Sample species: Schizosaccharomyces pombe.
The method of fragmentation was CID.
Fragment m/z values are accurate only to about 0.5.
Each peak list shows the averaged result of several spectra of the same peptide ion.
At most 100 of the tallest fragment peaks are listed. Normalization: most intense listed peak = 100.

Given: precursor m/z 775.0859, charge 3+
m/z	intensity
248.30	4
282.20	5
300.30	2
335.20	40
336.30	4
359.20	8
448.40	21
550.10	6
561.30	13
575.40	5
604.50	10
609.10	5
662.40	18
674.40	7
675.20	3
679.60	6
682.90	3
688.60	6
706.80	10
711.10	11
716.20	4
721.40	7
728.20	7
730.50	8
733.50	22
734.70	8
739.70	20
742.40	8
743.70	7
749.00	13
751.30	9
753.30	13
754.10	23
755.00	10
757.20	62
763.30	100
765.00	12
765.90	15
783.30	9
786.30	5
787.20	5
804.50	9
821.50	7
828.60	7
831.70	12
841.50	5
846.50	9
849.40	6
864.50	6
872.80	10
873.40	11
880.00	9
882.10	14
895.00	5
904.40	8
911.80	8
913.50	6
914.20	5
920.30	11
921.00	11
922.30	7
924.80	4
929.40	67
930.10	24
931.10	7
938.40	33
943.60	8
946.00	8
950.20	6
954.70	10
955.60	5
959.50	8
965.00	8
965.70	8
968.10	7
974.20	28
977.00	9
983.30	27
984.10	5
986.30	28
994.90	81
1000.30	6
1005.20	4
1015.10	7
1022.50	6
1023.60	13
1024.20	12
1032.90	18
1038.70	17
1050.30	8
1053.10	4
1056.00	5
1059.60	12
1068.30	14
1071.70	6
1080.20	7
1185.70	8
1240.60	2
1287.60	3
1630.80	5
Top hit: STAVGTSSIYYSFLLATLLSTK (confidence 99%)
Theoretical neutral mass: 2322.2359 Da
Intensity explained: 45%
Cleavages seen: 13 of 21
Protein: Probable sulfite reductase [NADPH] flavoprotein component (SPCC584.01c, Q09878)
Species: Schizosaccharomyces pombe
Peak assignments: [(994.90, "b_19 2+"), (929.40, "b_18-H2O 2+"), (335.20, "y_3"), (938.40, "b_18 2+"), (986.30, "b_19-H2O 2+"), (974.20, "y_18-H2O 2+"), (983.30, "y_18 2+"), (733.50, "y_7"), (448.40, "y_4"), (739.70, "b_14 2+"), (662.40, "y_6"), (1032.90, "y_19 2+"), (1038.70, "b_20 2+"), (882.10, "b_17 2+"), (1068.30, "y_20 2+"), (561.30, "y_5"), (1023.60, "y_19-H2O 2+"), (831.70, "b_16 2+"), (954.70, "y_17 2+"), (804.50, "b_9"), (846.50, "y_8"), (730.50, "b_14-H2O 2+"), (959.50, "y_9"), (359.20, "b_4"), (828.60, "y_8-H2O"), (1080.20, "b_21-H2O 2+"), (895.00, "y_16-H2O 2+"), (248.30, "y_2"), (682.90, "b_13 2+")]